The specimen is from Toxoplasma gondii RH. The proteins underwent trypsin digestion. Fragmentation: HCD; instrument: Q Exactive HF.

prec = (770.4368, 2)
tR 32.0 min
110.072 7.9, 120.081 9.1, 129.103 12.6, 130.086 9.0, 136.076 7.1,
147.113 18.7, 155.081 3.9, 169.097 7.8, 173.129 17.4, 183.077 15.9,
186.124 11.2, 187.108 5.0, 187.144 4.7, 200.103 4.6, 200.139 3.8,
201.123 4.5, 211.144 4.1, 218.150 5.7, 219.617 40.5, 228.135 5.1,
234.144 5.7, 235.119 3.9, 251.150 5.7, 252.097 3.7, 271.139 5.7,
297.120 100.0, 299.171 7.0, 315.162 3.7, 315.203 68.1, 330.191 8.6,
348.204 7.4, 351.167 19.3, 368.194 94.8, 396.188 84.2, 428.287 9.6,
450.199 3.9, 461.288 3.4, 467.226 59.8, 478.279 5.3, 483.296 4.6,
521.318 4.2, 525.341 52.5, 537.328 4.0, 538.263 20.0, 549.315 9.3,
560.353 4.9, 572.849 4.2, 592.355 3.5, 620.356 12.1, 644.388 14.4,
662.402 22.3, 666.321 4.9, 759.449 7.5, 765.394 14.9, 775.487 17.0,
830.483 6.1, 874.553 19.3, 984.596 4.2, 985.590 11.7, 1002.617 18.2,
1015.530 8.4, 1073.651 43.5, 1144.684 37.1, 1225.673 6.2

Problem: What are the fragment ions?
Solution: Imm-H (110.072), y1-H2O (129.103), y1-NH3 (130.086), y1 (147.113), a2 (155.081), internal-PA (169.097), b2 (183.077), internal-AQ (200.103), y2-H2O (200.139), y2-NH3 (201.123), internal-PL (211.144), y2 (218.150), internal-QV (228.135), internal-HP (235.119), internal-LH (251.150), internal-AAQ (271.139), b3 (297.120), internal-AQV (299.171), y3 (315.203), internal-LHP (348.204), a4 (368.194), b4 (396.188), y4 (428.287), b5-NH3 (450.199), internal-LHPL (461.288), b5 (467.226), internal-QVLH (478.279), y5 (525.341), y10++ (537.328), b6 (538.263), y11++ (572.849), y6 (662.402), b7 (666.321), b8 (765.394), y7 (775.487), y8 (874.553), y9-NH3 (985.590), y9 (1002.617), b10 (1015.530), y10 (1073.651), y11 (1144.684), b12 (1225.673)

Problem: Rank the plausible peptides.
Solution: [Gln->pyro-Glu]-QANVAAQVLHPLPAK
How sure: 0.99

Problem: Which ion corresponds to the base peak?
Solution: m/z 297.120: b3, the first 3 residues (QAN), charge 1+.